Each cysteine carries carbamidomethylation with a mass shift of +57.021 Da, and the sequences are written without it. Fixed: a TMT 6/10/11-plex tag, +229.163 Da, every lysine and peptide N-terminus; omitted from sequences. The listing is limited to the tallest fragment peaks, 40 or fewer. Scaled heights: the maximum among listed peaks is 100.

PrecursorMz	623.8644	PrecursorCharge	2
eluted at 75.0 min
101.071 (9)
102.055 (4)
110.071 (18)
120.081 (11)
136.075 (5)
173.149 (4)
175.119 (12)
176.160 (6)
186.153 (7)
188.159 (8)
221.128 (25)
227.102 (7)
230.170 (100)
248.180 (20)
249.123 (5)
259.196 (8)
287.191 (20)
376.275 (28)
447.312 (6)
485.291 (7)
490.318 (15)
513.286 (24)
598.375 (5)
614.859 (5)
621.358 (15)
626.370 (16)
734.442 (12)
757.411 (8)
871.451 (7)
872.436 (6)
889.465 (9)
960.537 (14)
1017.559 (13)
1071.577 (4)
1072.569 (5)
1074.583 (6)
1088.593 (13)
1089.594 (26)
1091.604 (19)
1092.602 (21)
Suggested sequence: GPELMNK (confidence 99%)
Elemental formula: C49[13C]8H97N11[15N]2O15S
Bonds covered: 5 of 6
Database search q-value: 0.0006
Source protein: ATPase family gene 2 protein homolog A (Afg2a, Q3UMC0)
Organism: Mus musculus
Neutral mass: 1245.714 Da
Order not fixed by the main ion series: P2-E3
Fragment ions: [(102.055, "imm E"), (230.170, "cleaved tag"), (259.196, "a1"), (287.191, "b1"), (376.275, "y1"), (485.291, "a3"), (490.318, "y2"), (513.286, "b3"), (598.375, "a4"), (614.859, "p-H2O 2+"), (621.358, "y3"), (626.370, "b4"), (734.442, "y4"), (757.411, "b5"), (871.451, "b6"), (960.537, "y6")]

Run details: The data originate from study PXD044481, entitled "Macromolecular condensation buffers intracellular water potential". Source organism: Mus musculus. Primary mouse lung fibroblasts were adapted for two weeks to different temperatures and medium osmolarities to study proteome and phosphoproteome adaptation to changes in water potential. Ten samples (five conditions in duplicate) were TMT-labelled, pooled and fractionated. Experimental condition: material: primary lung fibroblasts; tmt channels: control, hypoosmotic, hyperosmotic, low temperature, high temperature (duplicates) mixed in one run. The enzyme used for digestion was trypsin. Fragmentation was carried out by HCD, with Q Exactive as the instrument.